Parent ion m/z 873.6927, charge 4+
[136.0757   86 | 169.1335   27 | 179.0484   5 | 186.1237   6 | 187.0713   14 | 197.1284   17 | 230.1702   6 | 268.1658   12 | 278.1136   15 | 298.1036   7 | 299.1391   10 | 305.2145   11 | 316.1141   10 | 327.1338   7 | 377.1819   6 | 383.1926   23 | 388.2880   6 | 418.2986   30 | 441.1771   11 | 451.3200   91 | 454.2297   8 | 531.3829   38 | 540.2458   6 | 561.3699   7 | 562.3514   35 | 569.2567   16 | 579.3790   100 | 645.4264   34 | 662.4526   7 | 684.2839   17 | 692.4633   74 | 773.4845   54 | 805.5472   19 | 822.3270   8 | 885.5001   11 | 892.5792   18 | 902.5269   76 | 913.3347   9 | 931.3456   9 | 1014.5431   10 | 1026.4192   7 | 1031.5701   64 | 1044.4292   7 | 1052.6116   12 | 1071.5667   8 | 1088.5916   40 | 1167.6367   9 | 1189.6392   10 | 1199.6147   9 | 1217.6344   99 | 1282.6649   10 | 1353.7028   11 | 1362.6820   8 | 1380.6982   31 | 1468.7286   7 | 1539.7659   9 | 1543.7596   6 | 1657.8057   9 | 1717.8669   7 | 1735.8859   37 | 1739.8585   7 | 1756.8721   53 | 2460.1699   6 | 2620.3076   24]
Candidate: [TMTpro]-LLNQEEGEYYNVPVADADN[Deamidated]C[Carbamidomethyl]SLLQK[TMTpro] (confidence 99%)
Precursor mass error: -0.2 ppm
Intensity explained: 92%
Observed mass: 3490.742 Da
Order not shown by the fragments: P13-V14
Fragment annotation: 136.0757 is immonium Y, 169.1335 is VP-CO internal, 187.0713 is EG internal, 197.1284 is VP internal, 268.1658 is PVA internal, 278.1136 is YN internal, 298.1036 is EEG-H2O internal, 299.1391 is YY-CO internal, 305.2145 is tag ion, 316.1141 is EEG internal, 327.1338 is YY internal, 377.1819 is YNV internal, 383.1926 is PVAD internal, 418.2986 is b1, 441.1771 is YYN internal, 451.3200 is y1, 454.2297 is PVADA internal, 531.3829 is b2, 540.2458 is YYNV internal, 561.3699 is y2-H2O, 562.3514 is y2-NH3, 569.2567 is PVADAD internal, 579.3790 is y2, 645.4264 is b3, 692.4633 is y3, 773.4845 is b4, 805.5472 is y4, 885.5001 is b5-NH3, 892.5792 is y5, 902.5269 is b5, 1014.5431 is b6-NH3, 1031.5701 is b6, 1052.6116 is y6, 1071.5667 is b7-NH3, 1088.5916 is b7, 1167.6367 is y7, 1189.6392 is a8, 1199.6147 is b8-H2O, 1217.6344 is b8, 1282.6649 is y8, 1353.7028 is y9, 1362.6820 is b9-H2O, 1380.6982 is b9, 1468.7286 is y10, 1539.7659 is y11, 1543.7596 is b10, 1657.8057 is b11, 1717.8669 is y13-H2O, 1735.8859 is y13, 1739.8585 is b12-NH3, 1756.8721 is b12

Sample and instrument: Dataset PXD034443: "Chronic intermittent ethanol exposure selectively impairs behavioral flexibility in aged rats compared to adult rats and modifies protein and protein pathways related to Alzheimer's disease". Taxonomy: Rattus norvegicus. The sample: material: hippocampus; time: aged (70 weeks old at start); tmt mix: ethanol gavage and water gavage rats; fraction: 18. The digest was prepared with trypsin. Mass spectrometer used: Q Exactive HF.